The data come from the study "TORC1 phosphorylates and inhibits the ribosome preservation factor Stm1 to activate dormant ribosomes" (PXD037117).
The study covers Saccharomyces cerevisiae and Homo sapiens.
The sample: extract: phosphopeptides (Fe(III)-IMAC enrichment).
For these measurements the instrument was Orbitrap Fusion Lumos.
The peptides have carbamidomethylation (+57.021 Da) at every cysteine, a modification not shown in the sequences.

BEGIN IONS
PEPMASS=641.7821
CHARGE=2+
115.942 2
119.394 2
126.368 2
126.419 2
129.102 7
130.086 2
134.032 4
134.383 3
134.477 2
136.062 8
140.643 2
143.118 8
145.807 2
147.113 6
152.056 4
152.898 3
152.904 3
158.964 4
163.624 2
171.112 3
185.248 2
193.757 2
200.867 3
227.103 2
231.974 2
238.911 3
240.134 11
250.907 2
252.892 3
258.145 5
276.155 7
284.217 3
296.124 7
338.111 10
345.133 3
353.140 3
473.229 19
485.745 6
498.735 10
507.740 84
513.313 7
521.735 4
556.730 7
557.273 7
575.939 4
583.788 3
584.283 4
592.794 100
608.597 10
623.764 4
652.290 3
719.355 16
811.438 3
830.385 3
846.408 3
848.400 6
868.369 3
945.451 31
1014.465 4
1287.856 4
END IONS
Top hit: AVS[+79.9663]PEGEKEEK, 0.99
Molecular formula: C50H84N13O24P
Neutral mass: 1281.550 Da
Residues whose order the peaks leave open: A1-V2, G6-E9
Peaks accounted for: y1 = 147.11; y2 = 276.16; y6 = 719.36; y7 = 848.40; y8 = 945.45; y8^2+ = 473.23; y9^2+ = 556.73; b2 = 171.11; b3 = 338.11; y1-H2O = 129.10; y1-NH3 = 130.09; y2-H2O = 258.15; y7-H2O = 830.39; y9-H3PO4 = 1014.47; y9-H3PO4^2+ = 507.74; y10-H3PO4^2+ = 557.27; b3-H3PO4 = 240.13; b7-H3PO4 = 652.29; a2 = 143.12; precursor-H3PO4^2+ = 592.79; internal-PE = 227.10